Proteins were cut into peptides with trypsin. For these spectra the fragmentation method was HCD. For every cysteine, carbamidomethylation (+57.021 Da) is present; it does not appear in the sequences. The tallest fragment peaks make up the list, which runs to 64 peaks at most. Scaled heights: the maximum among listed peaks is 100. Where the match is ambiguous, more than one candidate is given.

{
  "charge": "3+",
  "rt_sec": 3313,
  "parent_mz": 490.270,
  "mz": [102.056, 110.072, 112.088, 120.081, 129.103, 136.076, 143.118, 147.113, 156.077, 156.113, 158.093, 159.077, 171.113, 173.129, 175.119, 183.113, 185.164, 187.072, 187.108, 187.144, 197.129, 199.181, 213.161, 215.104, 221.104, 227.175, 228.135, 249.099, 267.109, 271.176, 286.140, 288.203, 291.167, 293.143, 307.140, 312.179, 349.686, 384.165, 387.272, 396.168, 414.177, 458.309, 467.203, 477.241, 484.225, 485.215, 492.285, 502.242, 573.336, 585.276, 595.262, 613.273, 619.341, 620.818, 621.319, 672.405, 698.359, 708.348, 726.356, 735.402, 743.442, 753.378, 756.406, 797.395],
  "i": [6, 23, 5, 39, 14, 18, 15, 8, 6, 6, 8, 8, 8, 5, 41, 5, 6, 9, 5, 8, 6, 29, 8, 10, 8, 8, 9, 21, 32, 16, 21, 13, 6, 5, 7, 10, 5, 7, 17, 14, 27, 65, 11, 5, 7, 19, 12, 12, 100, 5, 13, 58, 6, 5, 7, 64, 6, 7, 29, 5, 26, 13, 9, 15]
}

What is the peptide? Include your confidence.
EHFAQLAVDAVLR (99%)

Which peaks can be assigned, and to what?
{"y5": 573.336, "y4": 458.309, "y6": 672.405, "b5": 613.273, "y1": 175.119, "immonium F": 120.081, "b2": 267.109, "b6": 726.356, "b3": 414.177, "y7": 743.442, "immonium H": 110.072, "AVD internal": 286.140, "b2-H2O": 249.099, "b4": 485.215, "y3": 387.272, "y2-NH3": 271.176, "AV-CO internal": 143.118, "b7": 797.395, "b3-H2O": 396.168, "b5-H2O": 595.262, "y2": 288.203, "b4-H2O": 467.203, "VD internal": 215.104, "DA internal": 187.072, "AV internal": 171.113, "DA-CO internal": 159.077, "y1-NH3": 158.093, "VL internal": 213.161, "b6-H2O": 708.348, "b5(2+)": 307.140, "a6": 698.359, "a1": 102.056, "VL-CO internal": 185.164, "VD-CO internal": 187.108, "a5": 585.276, "immonium R-NH3": 112.088}

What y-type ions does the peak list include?
y1, y2, y3, y4, y5, y6 and y7.

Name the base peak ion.
m/z 573.336, ion y5, the last 5 residues (DAVLR), charge 1+.

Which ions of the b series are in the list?
b2, b3, b4, b5, b6 and b7.